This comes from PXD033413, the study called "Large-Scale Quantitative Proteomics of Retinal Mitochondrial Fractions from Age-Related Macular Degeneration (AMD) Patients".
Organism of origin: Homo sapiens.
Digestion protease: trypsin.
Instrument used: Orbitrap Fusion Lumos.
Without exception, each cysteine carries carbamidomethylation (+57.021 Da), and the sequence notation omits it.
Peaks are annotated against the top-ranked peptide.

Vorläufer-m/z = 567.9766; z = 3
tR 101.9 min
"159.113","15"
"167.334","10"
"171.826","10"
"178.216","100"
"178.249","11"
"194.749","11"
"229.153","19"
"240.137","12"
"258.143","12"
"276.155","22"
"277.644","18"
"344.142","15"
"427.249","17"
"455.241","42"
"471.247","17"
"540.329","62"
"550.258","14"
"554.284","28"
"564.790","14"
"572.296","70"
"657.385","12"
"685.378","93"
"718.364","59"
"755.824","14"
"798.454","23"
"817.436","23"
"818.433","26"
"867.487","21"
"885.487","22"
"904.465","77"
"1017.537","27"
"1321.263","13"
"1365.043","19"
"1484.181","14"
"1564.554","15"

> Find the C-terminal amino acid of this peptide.
Lysine (K)

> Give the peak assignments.
258.143	y2-H2O
276.155	y2
277.644	b4-H2O 2+
344.142	int. DDL
471.247	b3
554.284	b4-H2O
572.296	b4
657.385	a5
685.378	b5
718.364	y6
798.454	b6
817.436	y7
867.487	b7-H2O
885.487	b7
904.465	y8
1017.537	y9

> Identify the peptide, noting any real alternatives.
RWQTLLSVDDLVEK (confidence 0.99)

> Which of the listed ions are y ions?
y2, y6, y7, y8 and y9.

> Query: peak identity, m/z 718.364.
m/z 718.364: y6, the last 6 residues (DDLVEK), charge 1+.

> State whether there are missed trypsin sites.
n = 1; after R1.

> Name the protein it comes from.
N-acetylglucosamine-6-sulfatase (GNS, P15586), residues 292 to 305.